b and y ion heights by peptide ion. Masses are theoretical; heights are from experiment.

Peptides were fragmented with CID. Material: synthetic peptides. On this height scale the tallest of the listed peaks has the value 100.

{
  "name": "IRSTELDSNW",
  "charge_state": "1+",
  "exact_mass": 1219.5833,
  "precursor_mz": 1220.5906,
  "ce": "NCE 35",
  "peaks": [[458.2722, 2.0, "b4"], [587.3148, 11.0, "b5"], [700.3988, 3.0, "b6"], [815.4258, 100.0, "b7"], [864.3734, 3.0, "y7"], [902.4578, 2.0, "b8"], [1016.5007, 11.0, "b9"]]
}

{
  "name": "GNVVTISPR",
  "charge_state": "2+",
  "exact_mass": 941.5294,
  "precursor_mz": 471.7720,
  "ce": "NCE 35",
  "peaks": [[172.0717, 19.0, "b2"], [175.1190, 4.0, "y1"], [271.1401, 43.0, "b3"], [272.1717, 27.0, "y2"], [359.2037, 63.0, "y3"], [370.2085, 48.0, "b4"], [386.2398, 6.0, "y7++"], [443.2613, 8.0, "y8++"], [573.3355, 100.0, "y5"], [584.3402, 28.0, "b6"], [671.3723, 12.0, "b7"], [672.4039, 83.0, "y6"], [771.4723, 8.0, "y7"]]
}

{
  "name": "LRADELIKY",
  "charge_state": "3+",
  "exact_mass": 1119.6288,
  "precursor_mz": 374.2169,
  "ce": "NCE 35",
  "peaks": [[135.5999, 2.0, "b2++"], [182.0812, 5.0, "y1"], [212.1337, 7.0, "y3++"], [228.6319, 8.0, "b4++"], [268.6758, 25.0, "y4++"], [270.1924, 7.0, "b2"], [293.1532, 32.0, "b5++"], [310.1761, 16.0, "y2"], [341.2296, 13.0, "b3"], [349.6952, 43.0, "b6++"], [406.2372, 3.0, "b7++"], [423.2602, 100.0, "y3"], [426.2291, 2.0, "y7++"], [456.2565, 7.0, "b4"], [470.2847, 2.0, "b8++"], [504.2797, 2.0, "y8++"], [536.3442, 21.0, "y4"], [585.2991, 40.0, "b5"], [698.3832, 7.0, "b6"], [811.4672, 3.0, "b7"]]
}

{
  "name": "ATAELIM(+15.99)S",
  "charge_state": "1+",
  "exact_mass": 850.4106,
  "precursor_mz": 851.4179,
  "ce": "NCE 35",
  "peaks": [[253.0853, 3.0, "y2"], [366.1693, 20.0, "y3"], [373.1718, 4.0, "b4"], [479.2534, 10.0, "y4"], [486.2558, 39.0, "b5"], [599.3399, 100.0, "b6"], [608.2960, 11.0, "y5"], [679.3331, 15.0, "y6"], [746.3753, 83.0, "b7"]]
}

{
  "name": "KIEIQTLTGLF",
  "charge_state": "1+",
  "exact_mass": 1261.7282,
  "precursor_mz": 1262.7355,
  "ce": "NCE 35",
  "peaks": [[484.3130, 2.0, "b4"], [550.3235, 1.0, "y5"], [612.3715, 4.0, "b5"], [713.4192, 4.0, "b6"], [779.4298, 2.0, "y7"], [826.5033, 19.0, "b7"], [892.5139, 3.0, "y8"], [927.5510, 21.0, "b8"], [984.5724, 15.0, "b9"], [1097.6565, 100.0, "b10"]]
}

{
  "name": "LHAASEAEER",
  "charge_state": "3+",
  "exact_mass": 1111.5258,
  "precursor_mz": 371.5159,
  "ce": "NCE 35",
  "peaks": [[175.1190, 5.0, "y1"], [217.1057, 11.0, "y3++"], [240.6319, 4.0, "b5++"], [251.1503, 2.0, "b2"], [252.6243, 60.0, "y4++"], [304.1616, 38.0, "y2"], [305.1532, 59.0, "b6++"], [317.1456, 2.0, "y5++"], [322.1874, 1.0, "b3"], [340.6718, 93.0, "b7++"], [360.6616, 4.0, "y6++"], [393.2245, 12.0, "b4"], [396.1801, 12.0, "y7++"], [405.1931, 22.0, "b8++"], [433.2041, 100.0, "y3"], [469.7143, 5.0, "b9++"], [480.2565, 13.0, "b5"], [504.2412, 67.0, "y4"], [609.2991, 40.0, "b6"], [633.2839, 1.0, "y5"], [680.3362, 10.0, "b7"]]
}

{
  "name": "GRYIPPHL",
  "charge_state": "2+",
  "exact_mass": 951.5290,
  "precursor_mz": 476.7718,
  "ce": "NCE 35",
  "peaks": [[214.1299, 10.0, "b2"], [269.1608, 7.0, "y2"], [288.6788, 2.0, "y5++"], [294.1686, 27.0, "b5++"], [342.6950, 25.0, "b6++"], [366.2136, 5.0, "y3"], [370.2105, 11.0, "y6++"], [377.1932, 4.0, "b3"], [411.2245, 100.0, "b7++"], [448.2610, 3.0, "y7++"], [463.2664, 28.0, "y4"], [490.2773, 29.0, "b4"], [576.3504, 1.0, "y5"], [587.3300, 7.0, "b5"], [684.3828, 5.0, "b6"], [739.4138, 56.0, "y6"], [821.4417, 3.0, "b7"]]
}

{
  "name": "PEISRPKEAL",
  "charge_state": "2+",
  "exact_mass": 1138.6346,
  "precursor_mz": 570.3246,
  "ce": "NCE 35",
  "peaks": [[203.1390, 3.0, "y2"], [227.1026, 32.0, "b2"], [332.1816, 1.0, "y3"], [340.1867, 11.0, "b3"], [340.6899, 1.0, "b6++"], [357.2189, 2.0, "y6++"], [404.7374, 8.0, "b7++"], [427.2187, 2.0, "b4"], [457.2769, 24.0, "y8++"], [460.2766, 36.0, "y4"], [469.2587, 40.0, "b8++"], [504.7773, 100.0, "b9++"], [521.7982, 15.0, "y9++"], [557.3293, 21.0, "y5"], [583.3198, 25.0, "b5"], [713.4304, 9.0, "y6"], [800.4625, 35.0, "y7"], [808.4676, 20.0, "b7"], [913.5466, 56.0, "y8"], [937.5101, 7.0, "b8"], [1008.5472, 2.0, "b9"], [1042.5891, 9.0, "y9"]]
}

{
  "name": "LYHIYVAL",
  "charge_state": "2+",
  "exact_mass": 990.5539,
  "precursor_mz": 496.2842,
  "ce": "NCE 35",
  "peaks": [[203.1390, 28.0, "y2"], [277.1547, 3.0, "b2"], [302.2074, 4.0, "y3"], [395.2183, 2.0, "b6++"], [414.2136, 6.0, "b3"], [430.7369, 41.0, "b7++"], [439.7422, 31.0, "y7++"], [465.2708, 7.0, "y4"], [527.2977, 6.0, "b4"], [578.3548, 2.0, "y5"], [690.3610, 10.0, "b5"], [715.4138, 2.0, "y6"], [789.4294, 64.0, "b6"], [860.4665, 100.0, "b7"], [878.4771, 3.0, "y7"]]
}

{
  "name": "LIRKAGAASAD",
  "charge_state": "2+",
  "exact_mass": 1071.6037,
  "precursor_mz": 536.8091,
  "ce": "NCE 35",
  "peaks": [[205.0819, 12.5, "y2"], [227.1754, 13.6, "b2"], [292.1139, 11.4, "y3"], [320.2187, 2.3, "b6++"], [345.6745, 4.5, "y8++"], [355.7372, 21.6, "b7++"], [363.1510, 9.1, "y4"], [383.2765, 31.8, "b3"], [391.2558, 75.0, "b8++"], [423.7250, 13.6, "y9++"], [434.1881, 3.4, "y5"], [434.7718, 68.2, "b9++"], [470.2903, 100.0, "b10++"], [491.2096, 5.7, "y6"], [511.3715, 23.9, "b4"], [562.2467, 4.5, "y7"], [582.4086, 42.0, "b5"], [639.4301, 18.2, "b6"], [690.3417, 18.2, "y8"], [710.4672, 72.7, "b7"], [781.5043, 97.7, "b8"], [846.4428, 18.2, "y9"], [868.5363, 10.2, "b9"], [939.5734, 2.3, "b10"], [959.5269, 1.1, "y10"]]
}

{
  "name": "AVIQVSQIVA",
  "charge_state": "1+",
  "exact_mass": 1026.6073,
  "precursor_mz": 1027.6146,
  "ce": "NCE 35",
  "peaks": [[412.2554, 1.0, "b4"], [511.3239, 6.0, "b5"], [598.3559, 9.0, "b6"], [616.3665, 1.0, "y6"], [726.4145, 14.0, "b7"], [744.4250, 2.0, "y7"], [839.4985, 100.0, "b8"], [857.5091, 2.0, "y8"], [938.5670, 82.0, "b9"]]
}

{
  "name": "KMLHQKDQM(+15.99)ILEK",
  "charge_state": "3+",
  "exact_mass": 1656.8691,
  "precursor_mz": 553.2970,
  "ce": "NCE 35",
  "peaks": [[251.6654, 2.2, "y4++"], [260.1427, 1.1, "b2"], [276.1554, 3.3, "y2"], [373.2268, 2.2, "b3"], [383.7233, 5.6, "b6++"], [389.2395, 4.4, "y3"], [441.2367, 6.7, "b7++"], [446.7259, 2.2, "y7++"], [502.3235, 3.3, "y4"], [505.2660, 3.3, "b8++"], [510.2857, 23.3, "b4"], [574.8026, 6.7, "y9++"], [635.3257, 5.6, "b10++"], [638.3443, 5.6, "b5"], [643.3321, 17.8, "y10++"], [649.3589, 4.4, "y5"], [691.8678, 6.7, "b11++"], [699.8741, 46.7, "y11++"], [756.3891, 34.4, "b12++"], [765.3943, 100.0, "y12++"], [766.4393, 16.7, "b6"], [777.4175, 7.8, "y6"], [881.4662, 1.1, "b7"], [892.4445, 11.1, "y7"], [1020.5394, 3.3, "y8"], [1148.5980, 1.1, "y9"]]
}

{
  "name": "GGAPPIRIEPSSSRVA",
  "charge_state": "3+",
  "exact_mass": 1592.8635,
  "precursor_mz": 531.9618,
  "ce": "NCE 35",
  "peaks": [[186.0873, 3.7, "b3"], [352.1903, 59.3, "y7++"], [432.2565, 7.4, "y4"], [446.2560, 100.0, "b9++"], [494.7823, 29.6, "b10++"], [519.2885, 7.4, "y5"], [551.3042, 7.4, "y10++"], [581.8144, 3.7, "b12++"], [606.3206, 7.4, "y6"], [656.3726, 18.5, "y12++"], [703.3734, 55.6, "y7"], [704.8990, 96.3, "y13++"], [891.5047, 22.2, "b9"]]
}

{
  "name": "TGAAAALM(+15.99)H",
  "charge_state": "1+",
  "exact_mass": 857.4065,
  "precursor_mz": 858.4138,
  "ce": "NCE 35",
  "peaks": [[303.1122, 35.1, "y2"], [372.1878, 2.7, "b5"], [416.1962, 75.7, "y3"], [443.2249, 5.4, "b6"], [487.2333, 64.8, "y4"], [556.3090, 100.0, "b7"], [558.2704, 75.7, "y5"], [629.3076, 32.4, "y6"], [700.3447, 67.6, "y7"], [703.3444, 67.6, "b8"], [757.3661, 8.1, "y8"]]
}